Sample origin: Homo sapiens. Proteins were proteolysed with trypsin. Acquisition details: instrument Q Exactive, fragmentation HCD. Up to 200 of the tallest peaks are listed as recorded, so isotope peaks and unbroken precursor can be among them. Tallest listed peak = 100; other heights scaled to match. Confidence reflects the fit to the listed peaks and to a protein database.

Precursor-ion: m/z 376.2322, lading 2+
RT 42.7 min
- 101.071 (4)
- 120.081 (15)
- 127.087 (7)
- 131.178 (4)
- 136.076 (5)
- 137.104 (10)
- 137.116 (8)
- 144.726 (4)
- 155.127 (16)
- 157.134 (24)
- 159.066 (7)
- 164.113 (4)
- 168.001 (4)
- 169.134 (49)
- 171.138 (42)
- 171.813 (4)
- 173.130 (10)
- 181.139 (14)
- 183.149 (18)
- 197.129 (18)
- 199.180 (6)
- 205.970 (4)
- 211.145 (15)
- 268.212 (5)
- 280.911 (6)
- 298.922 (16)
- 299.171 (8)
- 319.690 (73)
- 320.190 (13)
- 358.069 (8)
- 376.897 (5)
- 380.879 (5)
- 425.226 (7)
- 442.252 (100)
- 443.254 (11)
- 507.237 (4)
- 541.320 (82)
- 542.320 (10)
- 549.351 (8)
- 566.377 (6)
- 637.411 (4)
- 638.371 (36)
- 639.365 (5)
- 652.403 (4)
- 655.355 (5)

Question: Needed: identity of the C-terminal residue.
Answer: The residue is arginine (R).

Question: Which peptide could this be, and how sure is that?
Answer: LPVGGFR[+6.0201]
Chance of being right: 98%
Competing matches: none

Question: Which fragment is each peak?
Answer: immonium F 120.081; y1-NH3 164.113; internal PV-CO 169.134; y1 181.139; a2 183.149; internal PV 197.129; b2 211.145; y6++ 319.690; y6++ 13C 320.190; y4-NH3 425.226; y4 442.252; y4 13C 443.254; y5 541.320; y5 13C 542.320; y6 638.371

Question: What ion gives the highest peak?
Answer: Peak m/z 442.252 -> y4: the last 4 residues (GGFR), charge 1+.

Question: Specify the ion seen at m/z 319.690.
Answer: Ion: y6++. m/z: 319.690. Corresponds to the last 6 residues (PVGGFR), charge 2+.

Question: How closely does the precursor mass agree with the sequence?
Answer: The deviation from the calculated m/z of 376.2315 is +1.9 ppm.